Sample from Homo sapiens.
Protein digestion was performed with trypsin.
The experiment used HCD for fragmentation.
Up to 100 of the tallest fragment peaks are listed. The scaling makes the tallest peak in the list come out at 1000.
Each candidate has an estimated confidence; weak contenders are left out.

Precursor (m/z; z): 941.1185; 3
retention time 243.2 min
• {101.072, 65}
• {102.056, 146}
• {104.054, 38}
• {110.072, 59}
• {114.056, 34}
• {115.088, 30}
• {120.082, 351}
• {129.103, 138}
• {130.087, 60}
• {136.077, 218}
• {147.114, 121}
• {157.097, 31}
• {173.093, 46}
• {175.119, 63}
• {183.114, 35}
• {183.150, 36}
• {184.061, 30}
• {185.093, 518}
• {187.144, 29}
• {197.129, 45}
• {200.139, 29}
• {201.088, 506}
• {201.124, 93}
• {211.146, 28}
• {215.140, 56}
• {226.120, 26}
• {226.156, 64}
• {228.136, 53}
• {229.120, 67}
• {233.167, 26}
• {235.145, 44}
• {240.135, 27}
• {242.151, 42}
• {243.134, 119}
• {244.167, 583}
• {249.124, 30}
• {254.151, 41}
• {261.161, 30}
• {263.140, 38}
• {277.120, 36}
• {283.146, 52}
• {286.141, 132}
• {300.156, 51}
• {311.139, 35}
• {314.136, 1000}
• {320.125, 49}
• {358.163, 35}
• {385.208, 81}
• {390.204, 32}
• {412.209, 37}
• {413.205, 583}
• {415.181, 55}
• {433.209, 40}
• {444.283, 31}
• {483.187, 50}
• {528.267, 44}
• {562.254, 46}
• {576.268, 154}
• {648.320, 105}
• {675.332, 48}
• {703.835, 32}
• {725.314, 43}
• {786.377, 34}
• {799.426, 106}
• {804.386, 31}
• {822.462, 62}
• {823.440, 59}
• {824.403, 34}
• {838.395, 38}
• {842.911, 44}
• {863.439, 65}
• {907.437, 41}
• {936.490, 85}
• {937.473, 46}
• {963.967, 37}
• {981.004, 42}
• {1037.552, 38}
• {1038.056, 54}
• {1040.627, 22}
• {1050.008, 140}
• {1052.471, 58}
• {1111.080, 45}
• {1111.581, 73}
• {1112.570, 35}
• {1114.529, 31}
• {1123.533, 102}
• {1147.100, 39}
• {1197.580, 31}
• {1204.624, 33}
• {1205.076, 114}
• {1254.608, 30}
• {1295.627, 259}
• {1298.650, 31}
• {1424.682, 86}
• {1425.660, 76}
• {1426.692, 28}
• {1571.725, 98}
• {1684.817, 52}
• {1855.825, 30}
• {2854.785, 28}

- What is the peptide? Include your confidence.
  [Acetyl]-AAEVYFGDLELFEPFDHPEESIPK
Chance of being right: 99%

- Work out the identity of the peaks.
  147.114 → y_1+ +K
244.167 → y_2+ +P
444.283 → y_4+ +SI
799.426 → y_7+ +PEE
936.490 → y_8+ +H
1295.627 → y_11+ +PFD
648.320 → y_11++
1424.682 → y_12+ +E
1571.725 → y_13+ +F
786.377 → y_13++
1684.817 → y_14+ +L
842.911 → y_14++
907.437 → y_15++ +E
963.967 → y_16++ +L
1050.008 → y_18++ +GD
1123.533 → y_19++ +F
1205.076 → y_20++ +Y
1254.608 → y_21++ +V
114.056 → b_1+ +[Acetyl]-A
185.093 → b_2+ +A
314.136 → b_3+ +E
413.205 → b_4+ +V
576.268 → b_5+ +Y
129.103 → y_1-H2O+
130.087 → y_1-NH3+
226.156 → y_2-H2O+
703.835 → y_12-H2O++
1114.529 → y_19-H2O++
157.097 → a_2+
286.141 → a_3+
385.208 → a_4+
173.093 → int AE-CO
183.114 → int SI-H2O
183.150 → int IP-CO
201.088 → int AE
201.124 → int SI
211.146 → int IP
215.140 → int LE-CO
229.120 → int EV
233.167 → int LF-CO
235.145 → int VY-CO
243.134 → int LE
249.124 → int FE-CO
261.161 → int LF
263.140 → int VY
277.120 → int FE
283.146 → int YF-CO
300.156 → int AEV
311.139 → int YF
320.125 → int FGD
358.163 → int DLE
390.204 → int ELF
415.181 → int GDLE
433.209 → int FGDL
483.187 → int YFGD
102.056 → immonium E
110.072 → immonium H
120.082 → immonium F
136.077 → immonium Y